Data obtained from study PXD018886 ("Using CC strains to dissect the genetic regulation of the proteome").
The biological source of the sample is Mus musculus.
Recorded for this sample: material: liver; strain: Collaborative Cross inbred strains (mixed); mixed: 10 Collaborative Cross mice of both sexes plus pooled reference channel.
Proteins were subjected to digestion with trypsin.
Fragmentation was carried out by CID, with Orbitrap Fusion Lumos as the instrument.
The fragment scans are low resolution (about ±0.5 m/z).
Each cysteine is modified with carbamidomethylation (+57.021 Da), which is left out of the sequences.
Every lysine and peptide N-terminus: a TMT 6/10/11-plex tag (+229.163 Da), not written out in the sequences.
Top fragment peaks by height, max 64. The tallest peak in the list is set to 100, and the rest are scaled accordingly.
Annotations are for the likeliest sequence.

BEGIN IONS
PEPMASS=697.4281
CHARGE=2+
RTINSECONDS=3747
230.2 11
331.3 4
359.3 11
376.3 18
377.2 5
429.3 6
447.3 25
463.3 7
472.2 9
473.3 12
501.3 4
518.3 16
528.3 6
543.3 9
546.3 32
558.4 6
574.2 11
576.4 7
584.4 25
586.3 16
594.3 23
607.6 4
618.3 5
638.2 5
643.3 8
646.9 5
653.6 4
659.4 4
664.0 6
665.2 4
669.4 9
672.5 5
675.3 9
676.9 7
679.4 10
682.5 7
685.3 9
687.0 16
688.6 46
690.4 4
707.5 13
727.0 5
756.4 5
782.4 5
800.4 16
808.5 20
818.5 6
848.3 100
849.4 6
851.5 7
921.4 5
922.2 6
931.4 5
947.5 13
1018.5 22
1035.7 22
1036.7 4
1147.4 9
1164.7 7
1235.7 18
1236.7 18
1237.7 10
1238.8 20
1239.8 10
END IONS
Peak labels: y_1 = 376.3 | y_2 = 447.3 | y_3 = 594.3 | y_4 = 707.5 | y_5 = 808.5 | y_6 = 921.4 | y_7 = 1035.7 | y_7²⁺ = 518.3 | b_1 = 359.3 | b_2 = 473.3 | b_3 = 586.3 | b_5 = 800.4 | b_6 = 947.5 | b_7 = 1018.5 | y_2-H2O = 429.3 | y_3-H2O = 576.4 | y_4-NH3 = 690.4 | b_4-H2O = 669.4 | b_5-H2O = 782.4 | a_1 = 331.3 | a_3 = 558.4 | a_4 = 659.4 | prec-H2O²⁺ = 688.6 | y_1 isotope = 377.2 | y_7 isotope = 1036.7
Interpretation: ENLTLFAK
Confidence: near certain, 99%
Error: +2.4 ppm
Protein match: ATP-binding cassette sub-family A member 6 (Abca6, Q8K441)
Position in protein: 575-582
Precursor neutral mass: 1392.842 Da
Residues the ladder does not order: none